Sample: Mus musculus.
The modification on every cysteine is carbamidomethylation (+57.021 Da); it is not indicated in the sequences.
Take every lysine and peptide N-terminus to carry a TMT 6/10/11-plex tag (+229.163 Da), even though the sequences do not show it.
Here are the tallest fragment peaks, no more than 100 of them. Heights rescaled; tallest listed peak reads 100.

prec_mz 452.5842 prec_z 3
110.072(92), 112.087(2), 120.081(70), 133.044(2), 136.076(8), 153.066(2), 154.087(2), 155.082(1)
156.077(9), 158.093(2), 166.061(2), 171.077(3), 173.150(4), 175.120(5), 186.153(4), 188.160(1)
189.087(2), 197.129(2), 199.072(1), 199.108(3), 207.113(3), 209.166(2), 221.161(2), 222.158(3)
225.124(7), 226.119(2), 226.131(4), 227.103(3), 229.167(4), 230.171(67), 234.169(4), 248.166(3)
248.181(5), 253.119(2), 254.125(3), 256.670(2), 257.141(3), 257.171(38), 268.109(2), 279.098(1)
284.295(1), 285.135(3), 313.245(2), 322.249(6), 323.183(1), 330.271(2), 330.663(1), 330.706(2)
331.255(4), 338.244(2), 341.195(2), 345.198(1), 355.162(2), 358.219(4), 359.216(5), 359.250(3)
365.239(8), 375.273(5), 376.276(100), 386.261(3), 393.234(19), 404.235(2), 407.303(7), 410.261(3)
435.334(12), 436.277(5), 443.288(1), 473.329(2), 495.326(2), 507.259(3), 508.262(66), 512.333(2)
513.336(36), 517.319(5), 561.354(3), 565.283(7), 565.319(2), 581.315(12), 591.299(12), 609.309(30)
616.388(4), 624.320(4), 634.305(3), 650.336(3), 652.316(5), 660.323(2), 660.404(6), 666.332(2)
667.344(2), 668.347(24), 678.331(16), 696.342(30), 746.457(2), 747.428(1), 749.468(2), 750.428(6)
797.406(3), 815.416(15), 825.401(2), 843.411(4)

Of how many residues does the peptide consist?
It has 7 residues.

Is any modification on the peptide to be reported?
Yep: deamidation on N2.

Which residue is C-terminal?
Lysine, K.

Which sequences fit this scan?
YN[Deamidated]TSFHK
Conf.: 99%

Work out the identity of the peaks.
y1 376.276
y2 513.336
y2++ 257.171
y3 660.404
y3++ 330.706
b1 393.234
b2 508.262
b3 609.309
b4 696.342
b5 843.411
y1-NH3 359.250
y2-H2O 495.326
b3-H2O 591.299
b4-H2O 678.331
b5-H2O 825.401
a1 365.239
a3 581.315
a4 668.347
a5 815.416
internal TS-H2O 171.077
internal TS 189.087
internal FH-CO 257.141
internal FH 285.135
immonium H 110.072
immonium F 120.081
immonium Y 136.076
whole tag 230.171

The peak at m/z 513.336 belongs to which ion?
m/z 513.336 is identified as y2, representing the last 2 residues (HK), charge 1+.

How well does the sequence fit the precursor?
The calculated m/z comes out at 452.5835, for an error of +1.5 ppm.

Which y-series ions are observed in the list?
y1, y2 and y3.